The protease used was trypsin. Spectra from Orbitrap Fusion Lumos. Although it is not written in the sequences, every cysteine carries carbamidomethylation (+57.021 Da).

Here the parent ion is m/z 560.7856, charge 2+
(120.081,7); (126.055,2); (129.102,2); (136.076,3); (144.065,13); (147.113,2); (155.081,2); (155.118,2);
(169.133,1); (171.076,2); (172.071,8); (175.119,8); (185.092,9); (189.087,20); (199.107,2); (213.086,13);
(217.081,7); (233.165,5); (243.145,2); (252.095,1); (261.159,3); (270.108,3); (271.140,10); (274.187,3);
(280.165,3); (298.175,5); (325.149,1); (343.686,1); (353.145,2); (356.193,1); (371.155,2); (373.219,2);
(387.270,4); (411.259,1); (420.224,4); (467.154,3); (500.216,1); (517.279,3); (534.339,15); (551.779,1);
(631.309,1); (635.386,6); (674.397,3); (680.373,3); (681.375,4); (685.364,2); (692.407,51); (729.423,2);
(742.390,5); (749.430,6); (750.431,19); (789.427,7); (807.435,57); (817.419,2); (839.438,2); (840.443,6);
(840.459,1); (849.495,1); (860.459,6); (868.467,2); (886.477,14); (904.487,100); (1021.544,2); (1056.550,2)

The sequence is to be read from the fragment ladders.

Converting the precursor at m/z 560.7856 (2+) to neutral mass gives 1119.557 Da.

y series, C-terminal end first, starting from the mass of water plus a proton (19.018):
y1 175.119: +156.101 = R
y2 274.187: +99.068 = V
y3 387.270: +113.083 = L/I
y4 534.339: +147.069 = F
y5 635.386: +101.047 = T
y6 692.407: +57.021 = G
y7 807.435: +115.028 = D
y8 904.487: +97.052 = P
Remainder from the last y ion to MH+: 216.08 = a mass that would fit D + T, or E + S

Sequence with mass gaps: [216.08 Da]PDGTFLVR. L stands for leucine or isoleucine, which have the same mass.

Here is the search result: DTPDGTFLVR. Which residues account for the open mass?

Gap 216.08 -> DT (216.075)
The peptide's calculated mass is 1119.556 Da.

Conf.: firm
Ions assigned: 120.08 [imm. F] | 175.12 [y1] | 185.09 [int. PD-CO] | 189.09 [a2] | 199.11 [int. TP] | 213.09 [int. PD] | 217.08 [b2] | 233.17 [int. FL-CO] | 261.16 [int. FL] | 270.11 [int. PDG] | 274.19 [y2] | 371.16 [int. TPDG] | 387.27 [y3] | 534.34 [y4] | 551.78 [p-H2O²⁺] | 631.31 [int. PDGTFL] | 635.39 [y5] | 674.40 [y6-H2O] | 692.41 [y6] | 789.43 [y7-H2O] | 807.44 [y7] | 886.48 [y8-H2O] | 904.49 [y8]